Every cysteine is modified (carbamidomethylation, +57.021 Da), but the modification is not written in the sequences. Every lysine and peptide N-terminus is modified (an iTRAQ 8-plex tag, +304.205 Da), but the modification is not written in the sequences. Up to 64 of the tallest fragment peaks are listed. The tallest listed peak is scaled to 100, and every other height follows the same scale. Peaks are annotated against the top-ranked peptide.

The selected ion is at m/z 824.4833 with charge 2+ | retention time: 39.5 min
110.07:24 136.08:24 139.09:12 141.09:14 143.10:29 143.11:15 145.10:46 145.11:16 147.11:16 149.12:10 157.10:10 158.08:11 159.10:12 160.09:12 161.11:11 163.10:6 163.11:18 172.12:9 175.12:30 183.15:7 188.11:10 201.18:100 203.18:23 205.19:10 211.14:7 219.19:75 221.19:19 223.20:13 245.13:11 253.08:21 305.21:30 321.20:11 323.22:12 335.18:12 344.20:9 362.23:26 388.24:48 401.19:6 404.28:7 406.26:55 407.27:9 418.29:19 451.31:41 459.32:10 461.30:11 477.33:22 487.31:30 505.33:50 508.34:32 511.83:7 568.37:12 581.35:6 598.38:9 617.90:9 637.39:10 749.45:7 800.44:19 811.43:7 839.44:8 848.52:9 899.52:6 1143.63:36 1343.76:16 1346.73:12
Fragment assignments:
- y1 +K, 451.31
- y2 +G, 508.34
- y3 +E, 637.39
- y4 +Y, 800.44
- y5 +V, 899.52
- y7 +PF, 1143.63
- b1 +T, 406.26
- b2 +V, 505.33
- b4 +PF, 749.45
- b5 +V, 848.52
- b2-H2O, 487.31
- a2, 477.33
- immonium Y, 136.08
Assignment: TVPFVYEGK (0.99)
Formula: C64[13C]14H122N16[15N]2O20
Share of listed intensity explained: 27%
Bonds covered: 7 of 8
From protein: aconitate hydratase (C7M84_008643, A0A3R7P1M2)
Position in protein: 574-582
Protein's organism: Penaeus vannamei
Order taken from the database: P3-F4

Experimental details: Sample: Penaeus vannamei. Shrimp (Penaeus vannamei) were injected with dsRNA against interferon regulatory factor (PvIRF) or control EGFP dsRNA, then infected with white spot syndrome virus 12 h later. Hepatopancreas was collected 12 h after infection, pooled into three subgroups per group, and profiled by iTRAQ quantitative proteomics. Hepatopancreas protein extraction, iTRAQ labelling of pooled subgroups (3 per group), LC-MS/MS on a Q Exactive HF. Recorded for this sample: material: hepatopancreas; treatment: white spot syndrome virus infection; time: 12 h post infection. Proteolysis: trypsin. Acquired on Q Exactive HF.